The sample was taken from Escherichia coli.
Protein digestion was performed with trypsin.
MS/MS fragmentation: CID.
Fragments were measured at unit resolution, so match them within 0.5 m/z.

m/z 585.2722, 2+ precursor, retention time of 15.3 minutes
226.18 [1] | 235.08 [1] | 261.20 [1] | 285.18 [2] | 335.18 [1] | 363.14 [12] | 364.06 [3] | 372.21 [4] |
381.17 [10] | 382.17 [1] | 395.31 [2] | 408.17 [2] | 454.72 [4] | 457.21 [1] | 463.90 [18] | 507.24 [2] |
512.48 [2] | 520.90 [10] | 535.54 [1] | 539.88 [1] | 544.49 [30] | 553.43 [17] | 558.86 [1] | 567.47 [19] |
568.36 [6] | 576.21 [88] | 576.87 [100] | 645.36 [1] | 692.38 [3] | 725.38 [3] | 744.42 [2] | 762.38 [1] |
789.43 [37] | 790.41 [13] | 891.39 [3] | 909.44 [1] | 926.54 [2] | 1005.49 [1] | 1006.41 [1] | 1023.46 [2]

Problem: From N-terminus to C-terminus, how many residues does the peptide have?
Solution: 10 residues long.

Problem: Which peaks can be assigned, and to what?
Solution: y2 +NK (261.20) | y3 +M[Oxidation] (408.17) | y6 +GQV (692.38) | y7 +P (789.43) | y7^2 (395.31) | y8^2 +H (463.90) | y9^2 +N (520.90) | b3 +ENH (381.17) | b7 (762.38) | b3-H2O (363.14) | b8-H2O (891.39) | parent-H2O^2 (576.21) | b3 M+1 (382.17) | y7 M+1 (790.41)

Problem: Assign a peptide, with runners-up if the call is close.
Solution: ENHPGQVM[Oxidation]NK (confident)

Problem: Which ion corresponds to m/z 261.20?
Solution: At m/z 261.20: y2, corresponding to the last 2 residues (NK), charge 1+.